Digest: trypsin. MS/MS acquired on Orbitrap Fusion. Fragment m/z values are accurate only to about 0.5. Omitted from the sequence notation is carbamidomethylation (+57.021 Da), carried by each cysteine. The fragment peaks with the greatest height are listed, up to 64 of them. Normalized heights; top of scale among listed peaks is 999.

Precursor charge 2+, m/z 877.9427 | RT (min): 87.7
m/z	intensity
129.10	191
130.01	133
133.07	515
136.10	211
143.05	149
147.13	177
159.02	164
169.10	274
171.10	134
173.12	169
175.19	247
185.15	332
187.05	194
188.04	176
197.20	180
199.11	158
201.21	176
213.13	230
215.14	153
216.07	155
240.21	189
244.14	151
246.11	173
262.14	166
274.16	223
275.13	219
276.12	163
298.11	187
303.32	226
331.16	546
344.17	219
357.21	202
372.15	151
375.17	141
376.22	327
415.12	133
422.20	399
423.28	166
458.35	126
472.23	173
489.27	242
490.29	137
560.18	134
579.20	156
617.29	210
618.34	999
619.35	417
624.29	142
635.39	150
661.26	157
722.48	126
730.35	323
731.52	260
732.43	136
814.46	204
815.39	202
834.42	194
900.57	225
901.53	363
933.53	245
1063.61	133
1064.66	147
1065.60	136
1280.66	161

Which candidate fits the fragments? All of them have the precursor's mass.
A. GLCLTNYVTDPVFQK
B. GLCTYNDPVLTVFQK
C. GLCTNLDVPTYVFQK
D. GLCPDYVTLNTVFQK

Result: A, GLCLTNYVTDPVFQK.

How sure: 99%
Annotated peaks: y5 (618.34), b3 (331.16), y5 iso1 (619.35), y3 (422.20), y8 (933.53), y2 (275.13), imm Y (136.10), y7 (834.42), y1-H2O (129.10), y1 (147.13), a2 (143.05), b2 (171.10)